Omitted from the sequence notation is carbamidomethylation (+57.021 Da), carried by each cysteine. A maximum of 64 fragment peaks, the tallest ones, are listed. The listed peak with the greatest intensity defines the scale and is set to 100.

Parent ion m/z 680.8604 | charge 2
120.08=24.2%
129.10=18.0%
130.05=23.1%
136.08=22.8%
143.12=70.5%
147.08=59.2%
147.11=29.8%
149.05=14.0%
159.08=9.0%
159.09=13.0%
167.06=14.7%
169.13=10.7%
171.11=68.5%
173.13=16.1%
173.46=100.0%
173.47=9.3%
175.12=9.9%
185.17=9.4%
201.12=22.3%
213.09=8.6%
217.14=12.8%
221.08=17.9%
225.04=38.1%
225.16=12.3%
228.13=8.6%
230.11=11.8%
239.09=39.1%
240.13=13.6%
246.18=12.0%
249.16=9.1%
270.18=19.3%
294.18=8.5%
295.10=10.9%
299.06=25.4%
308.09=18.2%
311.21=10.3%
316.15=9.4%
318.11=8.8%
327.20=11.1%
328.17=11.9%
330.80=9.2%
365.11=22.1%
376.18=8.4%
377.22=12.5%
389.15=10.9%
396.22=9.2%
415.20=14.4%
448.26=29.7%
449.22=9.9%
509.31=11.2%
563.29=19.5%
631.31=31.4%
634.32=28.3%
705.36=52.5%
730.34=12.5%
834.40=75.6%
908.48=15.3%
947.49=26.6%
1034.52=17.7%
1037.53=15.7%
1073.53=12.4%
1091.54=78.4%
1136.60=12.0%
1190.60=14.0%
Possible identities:
1) GLVGSIEAADAMVK: 99%
Mods: none | Formula: C58H101N15O20S | Theoretical neutral mass: 1359.7068 Da | Error: -0.4 ppm | Observed mass: 1359.706 Da | Order not fixed by the main ion series: G1-L2
Marked peaks: 129.10 y1-H2O | 143.12 a2 | 147.11 y1 | 171.11 b2 | 173.13 int. SI-CO | 201.12 int. SI | 246.18 y2 | 270.18 b3 | 318.11 int. DAM | 327.20 b4 | 377.22 y3 | 389.15 int. ADAM | 396.22 b5-H2O | 448.26 y4 | 509.31 b6-H2O | 563.29 y5 | 634.32 y6 | 705.36 y7 | 834.40 y8 | 947.49 y9 | 1034.52 y10 | 1073.53 y11-H2O | 1091.54 y11 | 1190.60 y12

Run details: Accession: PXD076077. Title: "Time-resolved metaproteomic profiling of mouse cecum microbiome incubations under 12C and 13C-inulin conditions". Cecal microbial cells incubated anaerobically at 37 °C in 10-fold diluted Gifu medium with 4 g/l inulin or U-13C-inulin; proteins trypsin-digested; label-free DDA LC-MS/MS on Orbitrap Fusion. Protease: trypsin. The instrument in this experiment was Orbitrap Fusion; ions were fragmented by HCD.